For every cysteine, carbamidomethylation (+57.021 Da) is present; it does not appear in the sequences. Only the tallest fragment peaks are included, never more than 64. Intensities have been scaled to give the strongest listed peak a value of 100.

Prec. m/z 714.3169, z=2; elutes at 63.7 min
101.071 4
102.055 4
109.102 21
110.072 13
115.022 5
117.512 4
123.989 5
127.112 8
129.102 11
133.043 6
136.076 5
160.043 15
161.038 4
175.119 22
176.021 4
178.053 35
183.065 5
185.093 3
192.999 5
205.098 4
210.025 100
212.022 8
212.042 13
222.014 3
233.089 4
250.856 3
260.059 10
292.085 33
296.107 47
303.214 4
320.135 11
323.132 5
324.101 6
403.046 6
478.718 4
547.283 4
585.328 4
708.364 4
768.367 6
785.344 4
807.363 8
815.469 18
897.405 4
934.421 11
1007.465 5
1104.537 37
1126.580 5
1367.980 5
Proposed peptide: CYPSLMEEKDR
Confidence in the match: secure, 99%
Not ruled out: none
Elemental formula: C59H94N16O21S2
Monoisotopic mass: 1426.6221 Da
Mass error: -2.0 ppm
Bonds covered: 5 of 10
Source protein: Large ribosomal subunit protein uL3m (LtaPh_2900300, A0A640KS05)
Position in protein: 37-47
Neutral mass: 1426.619 Da
Peak assignments: 102.055 Imm-E, 133.043 a1, 136.076 Imm-Y, 175.119 y1, 296.107 a2, 324.101 b2, 547.283 y4, 807.363 y6, 1007.465 y8, 1104.537 y9

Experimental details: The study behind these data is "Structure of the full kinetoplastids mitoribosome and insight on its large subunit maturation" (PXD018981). Species listed for the study: Leishmania tarentolae and Trypanosoma cruzi cruzi. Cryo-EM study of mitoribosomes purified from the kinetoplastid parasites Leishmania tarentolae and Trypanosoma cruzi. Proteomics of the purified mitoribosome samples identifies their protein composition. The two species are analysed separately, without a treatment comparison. Digestion protease: trypsin. Instrument used: Q Exactive. Fragmentation used: HCD.